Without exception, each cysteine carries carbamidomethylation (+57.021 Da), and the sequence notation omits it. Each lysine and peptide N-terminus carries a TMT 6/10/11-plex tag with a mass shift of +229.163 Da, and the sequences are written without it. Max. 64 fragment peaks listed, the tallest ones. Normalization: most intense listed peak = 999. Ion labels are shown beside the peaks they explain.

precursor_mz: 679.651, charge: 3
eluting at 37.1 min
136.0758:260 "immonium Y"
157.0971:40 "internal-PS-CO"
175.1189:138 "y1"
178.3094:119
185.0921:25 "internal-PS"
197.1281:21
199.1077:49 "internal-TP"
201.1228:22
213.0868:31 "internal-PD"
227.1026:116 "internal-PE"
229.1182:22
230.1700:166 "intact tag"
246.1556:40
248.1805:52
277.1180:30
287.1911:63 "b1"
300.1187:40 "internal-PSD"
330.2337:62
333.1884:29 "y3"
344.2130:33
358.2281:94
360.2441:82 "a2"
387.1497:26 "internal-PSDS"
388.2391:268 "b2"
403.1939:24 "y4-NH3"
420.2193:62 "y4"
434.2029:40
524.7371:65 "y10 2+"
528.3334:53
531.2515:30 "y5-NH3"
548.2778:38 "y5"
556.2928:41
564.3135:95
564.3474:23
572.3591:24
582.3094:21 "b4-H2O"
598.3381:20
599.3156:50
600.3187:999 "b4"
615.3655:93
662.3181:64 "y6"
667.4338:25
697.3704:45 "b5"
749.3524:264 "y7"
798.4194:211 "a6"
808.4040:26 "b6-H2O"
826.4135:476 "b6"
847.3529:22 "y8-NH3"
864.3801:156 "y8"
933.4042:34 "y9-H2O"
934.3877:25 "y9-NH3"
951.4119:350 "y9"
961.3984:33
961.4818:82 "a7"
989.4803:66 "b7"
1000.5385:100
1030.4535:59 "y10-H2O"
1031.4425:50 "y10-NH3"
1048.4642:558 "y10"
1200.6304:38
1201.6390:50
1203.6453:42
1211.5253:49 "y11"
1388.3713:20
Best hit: GTPDPEYPSDSNQSGTR - almost certain, 99%
Elemental formula: C81[13C]4H130N23[15N]O34 | Calculated mass: 2035.9286 Da | Matched intensity: 80% | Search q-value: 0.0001 | Source protein: Alkaline phosphatase (Alpi, F8VPQ6) | Protein positions: 231-247 | Species: Mus musculus | Observed mass: 2035.931 Da | Order not shown by the fragments: P3-D4, G15-T16

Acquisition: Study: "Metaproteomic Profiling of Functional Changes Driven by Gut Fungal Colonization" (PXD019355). The sample derives from Mus musculus. Conditions of this sample: material: jejunal tissue. Proteins were subjected to digestion with trypsin. Instrument and fragmentation method: Orbitrap Fusion Lumos, HCD.